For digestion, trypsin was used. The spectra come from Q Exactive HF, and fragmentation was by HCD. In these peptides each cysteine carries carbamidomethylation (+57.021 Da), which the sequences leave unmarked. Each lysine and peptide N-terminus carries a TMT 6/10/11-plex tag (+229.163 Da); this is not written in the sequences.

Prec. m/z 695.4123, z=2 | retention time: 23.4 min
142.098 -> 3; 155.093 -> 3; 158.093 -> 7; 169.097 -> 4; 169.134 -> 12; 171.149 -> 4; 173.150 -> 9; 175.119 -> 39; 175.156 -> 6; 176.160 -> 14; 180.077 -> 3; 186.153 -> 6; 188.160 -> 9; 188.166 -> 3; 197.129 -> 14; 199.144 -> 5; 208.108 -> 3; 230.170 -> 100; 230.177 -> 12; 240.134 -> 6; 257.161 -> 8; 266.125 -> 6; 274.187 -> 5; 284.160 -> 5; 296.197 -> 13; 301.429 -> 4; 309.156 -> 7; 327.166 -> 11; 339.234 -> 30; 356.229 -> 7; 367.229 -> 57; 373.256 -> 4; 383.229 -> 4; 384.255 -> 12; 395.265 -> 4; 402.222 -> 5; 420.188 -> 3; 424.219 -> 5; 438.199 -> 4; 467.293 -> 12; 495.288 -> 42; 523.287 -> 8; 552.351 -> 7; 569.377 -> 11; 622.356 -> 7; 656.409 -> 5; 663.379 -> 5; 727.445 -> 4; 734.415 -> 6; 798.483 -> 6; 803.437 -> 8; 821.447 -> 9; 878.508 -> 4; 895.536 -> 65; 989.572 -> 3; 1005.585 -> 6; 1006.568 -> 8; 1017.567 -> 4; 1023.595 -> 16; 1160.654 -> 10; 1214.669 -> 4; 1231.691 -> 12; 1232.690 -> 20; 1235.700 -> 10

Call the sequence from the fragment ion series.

Taking the precursor at m/z 695.4123 with its charge of 2+, we get a neutral mass of 1388.810 Da.

Take water plus a proton (19.018) as the start and read the y series from the C-terminus:
y1 175.119: +156.101 = R
y2 274.187: +99.068 = V
y3 373.256: +99.069 = V
y5 569.377: +196.121 = a gap that may be P + V (this step gives no order)
y6 656.409: +87.032 = S
y7 727.445: +71.036 = A
y8 798.483: +71.038 = A
y9 895.536: +97.053 = P
y10 1023.595: +128.059 = Q
From the last y ion up to MH+: 366.22 = H with the terminal +229.16

b-ion ladder, read starting at the N-terminus, from a single proton (1.007):
b1 367.229: +366.222 = H with the terminal +229.16
b2 495.288: +128.059 = Q
b4 663.379: +168.091 = a gap that may be A + P (this step gives no order)
b5 734.415: +71.036 = A
b6 821.447: +87.032 = S
b8 1017.567: +196.120 = a gap that may be P + V (this step gives no order)
Final b -> MH+ less water: 354.24 = a gap of unknown composition

So far the sequence reads HQPAAS[196.120 Da]VVR, with masses in place of the unread parts.

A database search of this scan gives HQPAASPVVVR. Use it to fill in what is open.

PV accounts for the 196.120 gap (calc. 196.121).
Its calculated mass is 1388.809 Da, and the precursor gives 1388.810.

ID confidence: 99%
Annotated peaks: y1-NH3 (158.093), int. PA (169.097), int. PV-CO (169.134), int. VV-CO (171.149), y1 (175.119), int. PV (197.129), int. VV (199.144), whole tag (230.170), int. PAA (240.134), y2-NH3 (257.161), y2 (274.187), int. SPV (284.160), int. PVV (296.197), int. PAAS (327.166), a1 (339.234), y3-NH3 (356.229), b1 (367.229), y3 (373.256), int. SPVV (383.229), int. PVVV (395.265), b6-H2O(2+) (402.222), int. PAASP (424.219), a2 (467.293), b2 (495.288), int. PAASPV (523.287), y5-NH3 (552.351), y5 (569.377), y6 (656.409), b4 (663.379), y7 (727.445), b5 (734.415), y8 (798.483), b6-H2O (803.437), b6 (821.447), y9-NH3 (878.508), y9 (895.536), a8 (989.572), y10-H2O (1005.585), y10-NH3 (1006.568), b8 (1017.567), y10 (1023.595)